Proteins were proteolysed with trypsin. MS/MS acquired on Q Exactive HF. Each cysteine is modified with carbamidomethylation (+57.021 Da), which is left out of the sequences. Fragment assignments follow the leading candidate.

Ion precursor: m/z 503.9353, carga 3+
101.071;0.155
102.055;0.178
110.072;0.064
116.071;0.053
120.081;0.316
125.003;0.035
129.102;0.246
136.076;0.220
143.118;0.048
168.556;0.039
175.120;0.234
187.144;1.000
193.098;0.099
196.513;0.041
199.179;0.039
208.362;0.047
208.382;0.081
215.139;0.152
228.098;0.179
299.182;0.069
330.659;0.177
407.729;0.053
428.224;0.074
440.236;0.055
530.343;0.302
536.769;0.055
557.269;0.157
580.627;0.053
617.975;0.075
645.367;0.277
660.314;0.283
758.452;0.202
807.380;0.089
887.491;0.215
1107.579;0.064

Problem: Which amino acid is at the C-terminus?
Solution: Arginine (R).

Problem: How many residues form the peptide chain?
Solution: 14 amino acid residues.

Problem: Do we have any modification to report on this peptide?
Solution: No, there is none to report.

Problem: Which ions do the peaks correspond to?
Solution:
187.144 → a2
530.343 → y5
645.367 → y6
175.120 → y1
136.076 → imm Y
887.491 → y8
758.452 → y7
102.055 → imm E
215.139 → b2
1107.579 → y10

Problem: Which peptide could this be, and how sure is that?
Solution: TLSTGYEIDGGKLR
Assignment confidence: very strong